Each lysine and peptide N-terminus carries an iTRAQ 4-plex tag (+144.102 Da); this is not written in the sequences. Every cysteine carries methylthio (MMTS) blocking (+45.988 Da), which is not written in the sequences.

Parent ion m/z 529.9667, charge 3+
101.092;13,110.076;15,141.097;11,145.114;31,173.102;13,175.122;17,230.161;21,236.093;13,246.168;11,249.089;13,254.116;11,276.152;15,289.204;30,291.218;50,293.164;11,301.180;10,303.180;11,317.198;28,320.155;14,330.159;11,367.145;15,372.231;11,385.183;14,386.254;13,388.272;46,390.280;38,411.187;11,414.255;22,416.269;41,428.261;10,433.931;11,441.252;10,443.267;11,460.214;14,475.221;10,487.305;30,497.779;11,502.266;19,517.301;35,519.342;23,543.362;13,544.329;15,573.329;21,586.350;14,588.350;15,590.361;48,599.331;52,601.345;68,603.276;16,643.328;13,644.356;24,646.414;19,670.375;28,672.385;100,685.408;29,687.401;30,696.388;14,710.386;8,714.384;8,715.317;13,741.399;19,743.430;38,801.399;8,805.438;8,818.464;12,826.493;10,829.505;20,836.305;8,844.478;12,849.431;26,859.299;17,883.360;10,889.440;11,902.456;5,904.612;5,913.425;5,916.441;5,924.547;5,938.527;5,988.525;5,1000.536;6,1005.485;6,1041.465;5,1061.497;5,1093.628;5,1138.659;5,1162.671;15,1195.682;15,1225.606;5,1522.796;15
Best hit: TAVAGGAAASPAEVK
Estimated confidence: confident, 99%
Formula: C63[13C]6H118N18[15N]2O22 | Precursor error: -5.6 ppm | Explained intensity: 34% | Backbone bonds with an ion: 10 of 14 | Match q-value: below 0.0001 | Species: Acidithiobacillus ferrooxidans | Order not fixed by the main ion series: T1-A2, A9-P11, A12-E13
Ions assigned:
291.218,y1
390.280,y2
590.361,y4
317.198,b2
416.269,b3
487.305,b4
544.329,b5
601.345,b6
672.385,b7
743.430,b8
573.329,y4-NH3
289.204,a2
388.272,a3

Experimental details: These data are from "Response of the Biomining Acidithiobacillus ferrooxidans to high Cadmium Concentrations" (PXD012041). The material is from Acidithiobacillus ferrooxidans ATCC 53993. The sample: strain: ATCC 53993; material: cells; itraq mix: control (114), adapted to 100 mM CdSO4 (115), 60 min shock in 75 mM CdSO4 (116). The digesting enzyme was trypsin. Instrument = TripleTOF 5600.